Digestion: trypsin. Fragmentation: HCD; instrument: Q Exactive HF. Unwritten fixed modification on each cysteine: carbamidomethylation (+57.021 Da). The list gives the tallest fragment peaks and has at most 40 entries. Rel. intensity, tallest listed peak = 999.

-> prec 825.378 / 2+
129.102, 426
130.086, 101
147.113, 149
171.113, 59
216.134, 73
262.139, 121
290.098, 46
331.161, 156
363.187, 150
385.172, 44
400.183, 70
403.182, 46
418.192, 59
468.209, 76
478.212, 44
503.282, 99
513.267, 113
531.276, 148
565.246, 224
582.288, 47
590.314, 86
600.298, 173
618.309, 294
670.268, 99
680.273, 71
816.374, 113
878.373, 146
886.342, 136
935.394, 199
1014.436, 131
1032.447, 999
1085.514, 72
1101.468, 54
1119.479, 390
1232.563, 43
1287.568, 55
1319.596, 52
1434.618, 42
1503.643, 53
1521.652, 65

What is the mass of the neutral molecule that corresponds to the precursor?
1648.741 Da, the result of (m/z minus 1.00728) times 2.

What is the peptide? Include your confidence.
KSDSLSPGPTDSDTDK
Probability: 99%

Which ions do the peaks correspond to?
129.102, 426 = y(1)-H2O
130.086, 101 = y(1)-NH3
147.113, 149 = y(1)
171.113, 59 = ?
216.134, 73 = b(2)
262.139, 121 = y(2)
290.098, 46 = internal-SDS
331.161, 156 = b(3)
363.187, 150 = y(3)
385.172, 44 = ?
400.183, 70 = b(4)-H2O
403.182, 46 = internal-SDSL
418.192, 59 = b(4)
468.209, 76 = internal-PGPTD
478.212, 44 = y(4)
503.282, 99 = a(5)
513.267, 113 = b(5)-H2O
531.276, 148 = b(5)
565.246, 224 = y(5)
582.288, 47 = ?
590.314, 86 = a(6)
600.298, 173 = b(6)-H2O
618.309, 294 = b(6)
670.268, 99 = ?
680.273, 71 = y(6)
816.374, 113 = precursor-H2O(2+)
878.373, 146 = y(8)
886.342, 136 = ?
935.394, 199 = y(9)
1014.436, 131 = y(10)-H2O
1032.447, 999 = y(10)
1085.514, 72 = b(11)
1101.468, 54 = y(11)-H2O
1119.479, 390 = y(11)
1232.563, 43 = y(12)
1287.568, 55 = b(13)
1319.596, 52 = y(13)
1434.618, 42 = y(14)
1503.643, 53 = b(15)
1521.652, 65 = y(15)

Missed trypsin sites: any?
The count is 1, after K1.

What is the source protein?
Protein TIC 62, chloroplastic (TIC62, Q8H0U5, Arabidopsis thaliana), residues 469 to 484 (shared; other genes: 4).

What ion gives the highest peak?
mz=1032.447; ion=y(10); description=the last 10 residues (PGPTDSDTDK), charge 1+

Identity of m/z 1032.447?
The signal at m/z 1032.447 corresponds to y(10), namely the last 10 residues (PGPTDSDTDK), charge 1+.